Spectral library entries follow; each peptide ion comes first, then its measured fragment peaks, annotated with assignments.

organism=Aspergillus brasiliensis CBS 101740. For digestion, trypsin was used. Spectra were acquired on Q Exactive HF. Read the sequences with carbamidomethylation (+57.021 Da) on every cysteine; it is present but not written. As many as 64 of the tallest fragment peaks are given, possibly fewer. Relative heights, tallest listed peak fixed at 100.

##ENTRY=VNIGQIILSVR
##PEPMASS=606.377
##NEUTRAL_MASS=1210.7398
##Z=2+
#m/z (Th) | Relative % | Annotation
86.097 | 30 | Imm-L/I
86.254 | 5 | 
120.081 | 10 | 
121.632 | 7 | 
129.103 | 6 | 
133.532 | 6 | 
136.075 | 6 | 
160.672 | 5 | 
169.097 | 7 | 
175.119 | 14 | y1+
176.557 | 6 | 
186.124 | 7 | a2+
197.092 | 18 | b2-NH3+
200.139 | 11 | internal-NI-CO
214.118 | 90 | b2+
228.134 | 10 | internal-NI
229.719 | 5 | 
233.342 | 6 | 
242.314 | 6 | 
282.183 | 6 | 
299.169 | 9 | internal-IGQ
302.595 | 45 | 
327.199 | 7 | b3+
344.198 | 5 | 
361.219 | 11 | y3+
474.298 | 14 | y4+
476.641 | 6 | 
587.387 | 31 | y5+
700.469 | 32 | y6+
768.291 | 6 | 
828.524 | 15 | y7+
868.524 | 7 | y8-NH3+
885.549 | 100 | y8+
998.640 | 31 | y9+
1123.645 | 10 | 
$$$$
P(correct): 99%

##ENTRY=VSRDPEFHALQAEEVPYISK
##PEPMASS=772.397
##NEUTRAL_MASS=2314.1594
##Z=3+
#m/z (Th) | Relative % | Annotation
173.128 | 19 | 
175.118 | 23 | 
200.139 | 24 | 
215.139 | 58 | 
228.133 | 23 | 
234.144 | 45 | y2+
261.122 | 23 | internal-PY
332.157 | 17 | 
347.226 | 24 | y3+
357.173 | 26 | 
374.209 | 20 | internal-PYI
458.236 | 22 | b4+
470.737 | 37 | 
471.226 | 31 | 
484.733 | 100 | b8++
520.251 | 97 | b9++
553.269 | 18 | 
576.792 | 32 | b10++
607.346 | 94 | y5+
613.024 | 19 | 
616.294 | 40 | 
640.812 | 27 | b11++
676.341 | 28 | b12++
684.334 | 35 | b6+
694.379 | 23 | 
740.857 | 25 | b13++
765.420 | 24 | 
775.355 | 24 | 
805.380 | 56 | b14++
831.394 | 54 | b7+
854.912 | 48 | b15++
975.452 | 89 | 
1008.503 | 29 | 
1276.671 | 27 | y11+
2295.495 | 20 | 
$$$$
P(correct): 99%

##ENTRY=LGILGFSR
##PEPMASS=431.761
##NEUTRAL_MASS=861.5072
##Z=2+
#m/z (Th) | Relative % | Annotation
65.744 | 1 | 
68.582 | 1 | 
77.844 | 2 | 
82.682 | 3 | 
82.687 | 3 | 
86.097 | 100 | Imm-L/I
89.060 | 1 | 
91.058 | 3 | 
98.984 | 17 | 
112.087 | 2 | Imm-R-NH3
120.081 | 3 | Imm-F
133.086 | 2 | 
143.118 | 6 | a2+
158.092 | 3 | y1-NH3+
166.275 | 1 | 
171.113 | 9 | b2+
175.119 | 7 | y1+
184.244 | 2 | 
199.179 | 6 | internal-IL-CO
202.118 | 1 | 
208.953 | 6 | 
210.950 | 4 | 
227.174 | 2 | internal-IL
239.175 | 3 | 
245.124 | 4 | y2-NH3+
262.150 | 3 | y2+
284.196 | 12 | b3+
360.028 | 2 | 
361.022 | 6 | 
392.188 | 2 | y3-NH3+
393.006 | 1 | 
409.216 | 3 | y3+
466.240 | 40 | y4+
487.270 | 1 | 
562.301 | 2 | y5-NH3+
579.324 | 35 | y5+
625.103 | 1 | 
692.406 | 3 | y6+
749.429 | 11 | y7+
$$$$
P(correct): 99%

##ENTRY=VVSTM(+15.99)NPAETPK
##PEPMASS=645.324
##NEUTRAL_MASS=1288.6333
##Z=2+
#m/z (Th) | Relative % | Annotation
96.099 | 2 | 
107.738 | 2 | 
110.072 | 2 | 
111.222 | 2 | 
116.070 | 3 | 
129.102 | 5 | y1-H2O+
136.076 | 2 | 
141.102 | 2 | internal-PA-CO
143.081 | 2 | 
147.112 | 6 | y1+
159.112 | 2 | internal-VS-CO
161.092 | 5 | internal-ST-CO
169.097 | 2 | internal-PA
171.149 | 100 | a2+
175.118 | 3 | 
187.107 | 3 | internal-VS
189.087 | 4 | internal-ST
199.144 | 43 | b2+
214.052 | 3 | 
217.065 | 2 | 
226.155 | 4 | y2-H2O+
244.165 | 23 | y2+
249.090 | 4 | internal-TM(+15.99)
262.085 | 6 | internal-M(+15.99)N
268.165 | 2 | b3-H2O+
286.176 | 6 | b3+
298.139 | 3 | internal-PAE
301.186 | 2 | 
302.572 | 3 | 
318.112 | 4 | internal-STM(+15.99)-H2O
336.122 | 2 | internal-STM(+15.99)
345.213 | 15 | y3+
381.179 | 2 | 
399.188 | 5 | internal-PAET
399.954 | 2 | 
416.263 | 3 | 
450.164 | 3 | internal-STM(+15.99)N
452.214 | 6 | y8++
474.255 | 3 | y4+
502.735 | 4 | y9++
513.231 | 2 | 
514.257 | 2 | 
528.241 | 6 | 
537.248 | 6 | y10-H2O++
545.293 | 3 | y5+
552.521 | 2 | 
624.333 | 3 | y6-H2O+
642.345 | 30 | y6+
738.383 | 2 | y7-H2O+
739.364 | 2 | y7-NH3+
747.300 | 3 | 
756.390 | 19 | y7+
830.326 | 2 | 
839.418 | 5 | 
848.333 | 5 | 
903.421 | 13 | y8+
940.474 | 5 | y9-CH4SO+
1004.473 | 7 | y9+
1027.504 | 28 | y10-CH4SO+
1047.482 | 2 | 
1055.483 | 2 | 
1073.495 | 4 | y10-H2O+
1091.504 | 33 | y10+
1101.467 | 2 | 
$$$$
P(correct): 99%